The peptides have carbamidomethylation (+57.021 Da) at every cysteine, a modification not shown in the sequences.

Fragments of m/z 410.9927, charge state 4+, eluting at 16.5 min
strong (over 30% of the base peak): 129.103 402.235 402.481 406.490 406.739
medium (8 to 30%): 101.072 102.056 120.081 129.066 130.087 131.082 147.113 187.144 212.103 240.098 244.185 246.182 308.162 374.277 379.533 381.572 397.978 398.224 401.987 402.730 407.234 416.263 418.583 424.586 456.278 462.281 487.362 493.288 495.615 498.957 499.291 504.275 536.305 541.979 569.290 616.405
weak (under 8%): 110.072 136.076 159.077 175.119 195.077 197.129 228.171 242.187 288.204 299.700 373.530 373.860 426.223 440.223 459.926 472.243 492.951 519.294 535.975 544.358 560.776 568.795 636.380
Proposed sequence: QQLERQNKELKVK - firm
Matched intensity: 53%
Bonds covered: 8 of 12
Protein match: Myosin-9 (MYH9, P35579)
Protein positions: 1781-1793
Observed mass: 1639.942 Da
Annotated peaks:
a1 101.072
imm. E 102.056
y1-H2O 129.103
y1-NH3 130.087
y1 147.113
y2-H2O 228.171
b2-NH3 240.098
internal LK 242.187
y4++ 244.185
y2 246.182
y5-H2O++ 299.700
y3 374.277
y9+++ 381.572
parent-H2O++++ 406.490
parent-NH3++++ 406.739
y10+++ 424.586
b7-H2O++ 440.223
y11+++ 462.281
y4 487.362
b12+++ 498.957
b8-H2O++ 504.275
b9-H2O++ 568.795
b9-NH3++ 569.290
y5 616.405
y10++ 636.380

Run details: The material is from Homo sapiens. The digestion used trypsin. The fragments were produced by HCD.